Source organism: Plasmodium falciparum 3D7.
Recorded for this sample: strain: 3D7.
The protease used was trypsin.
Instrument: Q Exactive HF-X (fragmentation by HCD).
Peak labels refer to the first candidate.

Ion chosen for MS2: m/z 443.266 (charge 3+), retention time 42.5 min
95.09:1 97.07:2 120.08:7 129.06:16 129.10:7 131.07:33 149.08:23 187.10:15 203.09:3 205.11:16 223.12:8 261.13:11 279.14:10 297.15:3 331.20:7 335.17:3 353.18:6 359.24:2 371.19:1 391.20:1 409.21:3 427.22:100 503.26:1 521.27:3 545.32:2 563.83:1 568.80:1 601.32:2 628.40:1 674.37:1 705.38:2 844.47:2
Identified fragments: 129.10 [y1-H2O], 331.20 [y3], 601.32 [b5], 628.40 [y6]
Sequence: KITEEVAIIPSK - 0.90
Mods: none | Calculated mass: 1326.7759 Da | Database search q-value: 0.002 | Neutral mass: 1326.776 Da